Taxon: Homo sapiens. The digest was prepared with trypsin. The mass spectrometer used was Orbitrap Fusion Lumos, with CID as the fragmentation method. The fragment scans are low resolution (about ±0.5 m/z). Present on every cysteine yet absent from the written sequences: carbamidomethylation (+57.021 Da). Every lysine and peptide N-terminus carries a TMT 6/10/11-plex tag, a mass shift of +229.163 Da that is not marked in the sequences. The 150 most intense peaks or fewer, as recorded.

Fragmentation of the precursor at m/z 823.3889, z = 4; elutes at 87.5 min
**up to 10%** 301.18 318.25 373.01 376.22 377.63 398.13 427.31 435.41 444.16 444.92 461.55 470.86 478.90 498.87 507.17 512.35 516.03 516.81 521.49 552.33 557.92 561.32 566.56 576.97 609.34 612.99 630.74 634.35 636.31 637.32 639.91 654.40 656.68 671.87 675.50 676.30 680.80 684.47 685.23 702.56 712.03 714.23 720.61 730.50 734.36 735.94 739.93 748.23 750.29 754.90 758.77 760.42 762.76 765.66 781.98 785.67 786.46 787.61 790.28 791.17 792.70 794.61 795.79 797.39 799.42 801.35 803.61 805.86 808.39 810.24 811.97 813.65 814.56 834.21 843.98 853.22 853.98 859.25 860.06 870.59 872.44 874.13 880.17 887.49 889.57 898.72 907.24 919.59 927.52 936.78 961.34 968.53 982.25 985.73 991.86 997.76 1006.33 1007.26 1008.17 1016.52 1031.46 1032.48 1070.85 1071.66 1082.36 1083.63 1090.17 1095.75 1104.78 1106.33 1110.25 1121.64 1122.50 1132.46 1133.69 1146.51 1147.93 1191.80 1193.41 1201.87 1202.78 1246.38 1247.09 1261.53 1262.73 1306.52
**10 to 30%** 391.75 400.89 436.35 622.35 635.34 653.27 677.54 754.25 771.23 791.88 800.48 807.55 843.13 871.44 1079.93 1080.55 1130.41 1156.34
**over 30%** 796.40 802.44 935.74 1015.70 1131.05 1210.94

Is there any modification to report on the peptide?
No, none to report.

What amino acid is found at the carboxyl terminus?
The residue is arginine (R).

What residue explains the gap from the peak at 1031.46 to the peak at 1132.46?
With a residue mass of 101.05, threonine (T) matches the gap of 101.00.

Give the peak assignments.
b1 = 301.18, b6^2 = 400.89, b7^2 = 436.35, y8^2 = 512.35, b5-H2O = 635.34, b5-H2O+i = 636.31, b5 = 653.27, b5+i = 654.40, y17^3 = 677.54, y19^3 = 754.25, b6 = 800.48, b6+i = 801.35, y20^3 = 807.55, y14^2 = 843.13, b7 = 871.44, b7+i = 872.44, y15^2 = 907.24, y16^2 = 935.74, y17^2 = 1015.70, b8 = 1031.46, b8+i = 1032.48, y18^2 = 1079.93, y19^2 = 1130.41, b9 = 1132.46, y20^2 = 1210.94, y21^2 = 1246.38, b10 = 1261.53

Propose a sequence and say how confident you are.
APPGTFACTECGQDFAQEAGLHQHYIR
Match confidence: 99%

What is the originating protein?
Zinc finger protein 576 (ZNF576, Q9H609), residues 138 to 164.

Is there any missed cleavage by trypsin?
None present.

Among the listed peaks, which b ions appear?
b1, b5, b6, b7, b8, b9 and b10.

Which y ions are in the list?
y8, y14, y15, y16, y17, y18, y19, y20 and y21.